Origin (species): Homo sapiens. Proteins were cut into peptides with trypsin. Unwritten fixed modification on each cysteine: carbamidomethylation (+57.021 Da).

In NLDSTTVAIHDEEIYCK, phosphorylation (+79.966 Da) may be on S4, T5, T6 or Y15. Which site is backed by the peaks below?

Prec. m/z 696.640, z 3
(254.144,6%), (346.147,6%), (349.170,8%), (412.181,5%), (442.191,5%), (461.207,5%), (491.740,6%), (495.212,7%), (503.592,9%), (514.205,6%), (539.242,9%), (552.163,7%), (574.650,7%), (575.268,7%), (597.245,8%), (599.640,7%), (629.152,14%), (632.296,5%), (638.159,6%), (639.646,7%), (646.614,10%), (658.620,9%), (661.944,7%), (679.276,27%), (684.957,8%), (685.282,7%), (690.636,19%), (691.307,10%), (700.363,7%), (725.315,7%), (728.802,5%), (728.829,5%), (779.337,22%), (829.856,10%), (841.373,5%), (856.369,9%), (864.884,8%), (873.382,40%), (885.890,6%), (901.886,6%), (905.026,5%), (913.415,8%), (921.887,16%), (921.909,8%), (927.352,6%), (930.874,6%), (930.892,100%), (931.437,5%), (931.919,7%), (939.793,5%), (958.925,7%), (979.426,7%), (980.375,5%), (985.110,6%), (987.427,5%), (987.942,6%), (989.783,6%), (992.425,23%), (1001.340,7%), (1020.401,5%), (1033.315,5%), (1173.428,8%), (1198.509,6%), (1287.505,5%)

Modification at Y15 explains b(6) at 632.296, y(10)++ at 679.276 and y(8) at 1173.428; modification at T6 does not. On the basis of y(10)++ at 679.276, y(12)++ at 779.337 and y(8) at 1173.428, the site that fits is Y15, not T5. Take y(10)++ at 679.276, y(12)++ at 779.337 and y(13)++ at 829.856: this evidence fits Y15 and not S4. Site: Y15. Peptide: NLDSTTVAIHDEEIY[+79.9663]CK.

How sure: 99%
Peaks accounted for: y(15)++ (930.892) | y(14)++ (873.382) | y(10)++ (679.276) | y(12)++ (779.337) | precursor-H2O+++ (690.636) | y(15)-H2O++ (921.887) | y(13)++ (829.856) | y(16)+++ (658.620) | y(8) (1173.428) | b(5)-NH3 (514.205) | y(16)++ (987.427) | b(4)-H2O (412.181) | b(6) (632.296) | y(11)++ (728.802)